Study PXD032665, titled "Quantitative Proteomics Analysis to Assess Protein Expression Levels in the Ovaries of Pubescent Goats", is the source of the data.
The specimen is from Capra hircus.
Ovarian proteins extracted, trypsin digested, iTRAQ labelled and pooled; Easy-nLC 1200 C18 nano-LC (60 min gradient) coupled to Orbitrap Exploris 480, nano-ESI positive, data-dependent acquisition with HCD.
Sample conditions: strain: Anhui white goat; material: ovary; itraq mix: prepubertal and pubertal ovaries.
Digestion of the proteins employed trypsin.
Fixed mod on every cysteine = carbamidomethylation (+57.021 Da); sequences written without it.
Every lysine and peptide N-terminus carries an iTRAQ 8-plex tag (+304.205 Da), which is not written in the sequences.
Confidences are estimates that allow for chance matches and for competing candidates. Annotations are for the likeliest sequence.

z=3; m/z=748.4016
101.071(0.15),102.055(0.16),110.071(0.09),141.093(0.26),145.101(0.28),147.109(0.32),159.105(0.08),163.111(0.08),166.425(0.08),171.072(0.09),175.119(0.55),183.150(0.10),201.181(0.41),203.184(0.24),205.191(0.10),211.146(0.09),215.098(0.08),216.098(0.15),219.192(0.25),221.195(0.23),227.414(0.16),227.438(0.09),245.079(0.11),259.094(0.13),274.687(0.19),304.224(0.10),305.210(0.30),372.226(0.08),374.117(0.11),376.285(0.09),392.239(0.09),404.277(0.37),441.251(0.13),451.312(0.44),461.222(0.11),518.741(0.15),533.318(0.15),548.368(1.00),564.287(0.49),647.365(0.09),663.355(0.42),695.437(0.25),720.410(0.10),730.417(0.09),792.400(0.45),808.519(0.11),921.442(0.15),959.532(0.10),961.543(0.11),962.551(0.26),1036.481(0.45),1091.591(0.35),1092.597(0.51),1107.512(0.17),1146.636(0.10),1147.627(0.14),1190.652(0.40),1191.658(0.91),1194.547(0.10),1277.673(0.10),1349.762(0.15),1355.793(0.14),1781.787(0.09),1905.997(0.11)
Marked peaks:
mz,ion
451.312,y1
548.368,y2
274.687,y2 2+
695.437,y3
808.519,y4
392.239,b1
564.287,b3
663.355,b4
792.400,b5
921.442,b6
1036.481,b7
1107.512,b8
1194.547,b9
374.117,int. EED
101.071,Imm-Q
102.055,Imm-E
305.210,whole tag
Suggested sequence: SGDVEEDASQLIFPK
ID confidence: very strong, 99%
Mods: only the fixed ones
Molecular formula: C85[13C]14H159N23[15N]2O33
Theoretical neutral mass: 2242.1943 Da
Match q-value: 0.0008
From protein: DNA-directed RNA polymerase II subunit RPB4 (POLR2D, A0A452G5K2)
Residues: 10-24
Protein's organism: Capra hircus
Neutral mass: 2242.183 Da
Order taken from the database: G2-D3, Q10-L11